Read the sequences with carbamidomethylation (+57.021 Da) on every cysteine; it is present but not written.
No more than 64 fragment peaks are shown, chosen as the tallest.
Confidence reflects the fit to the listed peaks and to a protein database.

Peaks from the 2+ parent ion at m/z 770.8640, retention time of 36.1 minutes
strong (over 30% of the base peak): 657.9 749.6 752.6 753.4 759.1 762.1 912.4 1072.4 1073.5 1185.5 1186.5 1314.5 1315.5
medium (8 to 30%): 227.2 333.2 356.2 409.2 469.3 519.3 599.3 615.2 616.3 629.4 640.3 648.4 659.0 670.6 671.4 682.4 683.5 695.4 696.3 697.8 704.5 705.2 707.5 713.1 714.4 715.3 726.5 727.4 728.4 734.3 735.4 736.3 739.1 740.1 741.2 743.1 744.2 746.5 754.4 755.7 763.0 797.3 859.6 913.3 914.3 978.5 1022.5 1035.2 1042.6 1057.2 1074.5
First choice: ILELCDDYSVADK
Certainty: very high
Mods: only the fixed ones
Calculated monoisotopic mass: 1539.7127 Da
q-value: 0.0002
Measured neutral mass: 1539.713 Da
Explained peaks: 227.2 = b(2) | 333.2 = y(3) | 356.2 = b(3) | 469.3 = b(4) | 519.3 = y(5) | 629.4 = b(5) | 657.9 = y(11)²⁺ | 682.4 = y(6) | 683.5 = y(6)+i | 714.4 = y(12)²⁺ | 762.1 = prec-H2O²⁺ | 797.3 = y(7) | 912.4 = y(8) | 913.3 = y(8)+i | 1022.5 = b(8) | 1072.4 = y(9) | 1073.5 = y(9)+i | 1185.5 = y(10) | 1186.5 = y(10)+i | 1314.5 = y(11) | 1315.5 = y(11)+i

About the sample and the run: Spectra were acquired by CID fragmentation; the instrument was Orbitrap Fusion ETD. Fragment m/z values are accurate only to about 0.5. Material: synthetic peptides.